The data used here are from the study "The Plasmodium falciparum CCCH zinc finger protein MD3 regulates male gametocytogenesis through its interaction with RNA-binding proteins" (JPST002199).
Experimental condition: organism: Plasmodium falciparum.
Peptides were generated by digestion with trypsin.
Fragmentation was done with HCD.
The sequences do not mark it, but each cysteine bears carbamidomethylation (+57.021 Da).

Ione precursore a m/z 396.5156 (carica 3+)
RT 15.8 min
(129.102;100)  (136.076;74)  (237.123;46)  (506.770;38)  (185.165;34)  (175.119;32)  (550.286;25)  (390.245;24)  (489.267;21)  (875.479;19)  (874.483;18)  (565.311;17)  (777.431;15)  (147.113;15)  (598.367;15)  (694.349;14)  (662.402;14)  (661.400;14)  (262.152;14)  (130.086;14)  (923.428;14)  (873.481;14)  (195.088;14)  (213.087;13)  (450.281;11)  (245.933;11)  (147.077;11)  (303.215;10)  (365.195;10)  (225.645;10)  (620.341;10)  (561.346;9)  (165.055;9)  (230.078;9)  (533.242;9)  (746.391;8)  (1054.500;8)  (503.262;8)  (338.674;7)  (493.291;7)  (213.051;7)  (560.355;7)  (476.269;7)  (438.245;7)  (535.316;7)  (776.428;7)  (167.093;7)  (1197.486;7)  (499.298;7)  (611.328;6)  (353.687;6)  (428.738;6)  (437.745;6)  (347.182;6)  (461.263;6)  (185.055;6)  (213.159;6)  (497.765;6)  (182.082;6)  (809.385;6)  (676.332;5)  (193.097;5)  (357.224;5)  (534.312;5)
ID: TYDNEDFKR, almost certain, 99%
Formula: C51H74N14O19
Monoisotopic mass: 1186.5255 Da
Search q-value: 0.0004
Annotated peaks: imm. Y = 136.076 | y1 = 175.119 | y3^2 = 225.645 | a2 = 237.123 | y2 = 303.215 | y5-H2O^2 = 338.674 | y3 = 450.281 | y4 = 565.311 | y5-H2O = 676.332 | y5 = 694.349 | y7 = 923.428